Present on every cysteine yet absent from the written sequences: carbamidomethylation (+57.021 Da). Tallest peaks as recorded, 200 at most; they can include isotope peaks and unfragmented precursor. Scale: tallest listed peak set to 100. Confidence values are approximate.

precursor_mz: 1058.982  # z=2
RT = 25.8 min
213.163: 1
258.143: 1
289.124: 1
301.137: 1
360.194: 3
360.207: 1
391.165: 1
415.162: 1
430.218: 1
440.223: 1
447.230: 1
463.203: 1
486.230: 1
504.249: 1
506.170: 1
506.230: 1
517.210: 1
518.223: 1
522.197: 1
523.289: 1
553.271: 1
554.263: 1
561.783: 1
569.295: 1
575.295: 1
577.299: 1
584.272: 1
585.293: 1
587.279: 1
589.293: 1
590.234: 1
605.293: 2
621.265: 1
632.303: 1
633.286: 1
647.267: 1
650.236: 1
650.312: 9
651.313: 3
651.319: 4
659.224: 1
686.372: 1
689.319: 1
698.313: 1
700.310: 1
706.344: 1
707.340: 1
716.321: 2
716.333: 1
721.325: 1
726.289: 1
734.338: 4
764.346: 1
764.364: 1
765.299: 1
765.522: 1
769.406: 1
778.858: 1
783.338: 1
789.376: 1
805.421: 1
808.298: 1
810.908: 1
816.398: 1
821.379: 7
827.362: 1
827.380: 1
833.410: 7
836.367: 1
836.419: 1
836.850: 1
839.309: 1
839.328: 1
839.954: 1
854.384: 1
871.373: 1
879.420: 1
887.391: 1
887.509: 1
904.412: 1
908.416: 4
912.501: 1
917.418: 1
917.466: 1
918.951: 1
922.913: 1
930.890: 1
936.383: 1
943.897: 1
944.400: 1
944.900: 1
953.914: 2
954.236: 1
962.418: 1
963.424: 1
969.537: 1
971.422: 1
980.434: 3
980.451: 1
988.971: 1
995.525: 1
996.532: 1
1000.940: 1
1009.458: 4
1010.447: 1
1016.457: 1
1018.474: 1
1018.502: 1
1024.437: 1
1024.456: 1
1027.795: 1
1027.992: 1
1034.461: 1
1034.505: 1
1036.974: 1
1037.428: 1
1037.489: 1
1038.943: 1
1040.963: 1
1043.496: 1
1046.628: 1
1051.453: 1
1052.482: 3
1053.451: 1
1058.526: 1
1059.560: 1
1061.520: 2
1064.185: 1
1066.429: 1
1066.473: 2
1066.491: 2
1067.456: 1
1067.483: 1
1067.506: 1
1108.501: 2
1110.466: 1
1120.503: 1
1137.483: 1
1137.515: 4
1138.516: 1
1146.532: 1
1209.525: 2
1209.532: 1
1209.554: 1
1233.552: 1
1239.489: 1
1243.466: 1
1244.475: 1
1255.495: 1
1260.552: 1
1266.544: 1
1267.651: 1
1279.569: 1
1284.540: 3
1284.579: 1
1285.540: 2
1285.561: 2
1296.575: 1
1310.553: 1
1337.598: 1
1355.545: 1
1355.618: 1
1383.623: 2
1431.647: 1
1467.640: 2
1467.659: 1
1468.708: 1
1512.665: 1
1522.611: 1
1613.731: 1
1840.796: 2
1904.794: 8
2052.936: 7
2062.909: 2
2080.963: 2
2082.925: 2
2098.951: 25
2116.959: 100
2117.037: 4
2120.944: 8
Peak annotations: p 2116.959 | y5 650.312 | y18 1904.794 | b8 833.410 | y7 821.379 | y5 isotope 651.319 | y11 1137.515 | y8 908.416 | y9 1009.458 | b7 734.338 | b3 360.194 | y5 isotope 651.313 | y12 1284.540 | b6 605.293 | y13 1383.623 | y18-CH4SO 1840.796 | y12 isotope 1285.540 | b15 1467.640 | y10 1066.473 | b11 1108.501 | b7-H2O 716.333 | y14 1512.665 | b8-CH4SO 769.406 | y11 isotope 1138.516 | y6 764.364 | b9 980.451 | b4 447.230 | y10 isotope 1067.483 | b13 1296.575 | b12 1209.554 | y18-H2O^2+ 943.897 | y16-NH3^2+ 827.362 | y15 1613.731 | y19-NH3^2+ 1000.940 | y11-NH3 1120.503 | b5 504.249 | a7 706.344 | y5-NH3 633.286 | a6 577.299 | b9-H2O isotope 963.424 | b5-H2O 486.230 | b9-H2O 962.418 | y4 553.271 | y12-H2O 1266.544 | y5-H2O 632.303 | b6-H2O 587.279 | y18-H2O^2+ isotope 944.400 | b2 213.163 | y2-H2O 258.143
Leading candidate: VIM[Oxidation]SGTEVM[Oxidation]AGTSGNPNYEK
Probability correct: 99%
Other candidates: n/a
PTMs: oxidation on M3 and oxidation on M9
Monoisotopic mass: 2115.9453 Da
Explained intensity: 59%
Backbone bonds with an ion: 15 of 19
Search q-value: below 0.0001
Observed mass: 2115.949 Da
Residues the ladder does not order: V1-I2, N17-K20

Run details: The sample was obtained from Chryseobacterium nematophagum. The sample: material: culture supernatant (secreted proteins); genotype: wild type; time: overnight culture; extract: TCA precipitation. Digestion was done with trypsin. The mass spectrometer was timsTOF HT.